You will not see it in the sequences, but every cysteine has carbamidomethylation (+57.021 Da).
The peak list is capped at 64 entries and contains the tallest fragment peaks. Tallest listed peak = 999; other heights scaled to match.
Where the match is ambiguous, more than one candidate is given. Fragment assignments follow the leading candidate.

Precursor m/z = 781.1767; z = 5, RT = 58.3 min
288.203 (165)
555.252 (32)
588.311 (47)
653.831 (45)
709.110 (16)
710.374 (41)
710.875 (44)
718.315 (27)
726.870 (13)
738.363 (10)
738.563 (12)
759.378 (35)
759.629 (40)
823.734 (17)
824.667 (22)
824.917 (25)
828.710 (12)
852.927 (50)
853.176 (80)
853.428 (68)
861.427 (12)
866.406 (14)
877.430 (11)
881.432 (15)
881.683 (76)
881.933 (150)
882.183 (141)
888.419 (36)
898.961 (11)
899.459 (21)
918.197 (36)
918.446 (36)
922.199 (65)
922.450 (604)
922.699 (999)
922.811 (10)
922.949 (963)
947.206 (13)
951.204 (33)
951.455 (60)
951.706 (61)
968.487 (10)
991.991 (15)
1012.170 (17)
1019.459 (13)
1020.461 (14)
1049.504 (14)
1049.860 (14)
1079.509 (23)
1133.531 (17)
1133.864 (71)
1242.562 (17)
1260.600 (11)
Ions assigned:
- 288.203: y2+
- 588.311: y10++
- 653.831: y11++
- 710.374: y12++
- 710.875: y12++ iso1
Peptide matches:
1) TDYDNFLMAHLINEKDGETFQLMGLYGREPDLR (confidence 60%)

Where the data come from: This one is from Mus musculus. Digested with trypsin. Which instrument and fragmentation? LTQ Orbitrap and CID.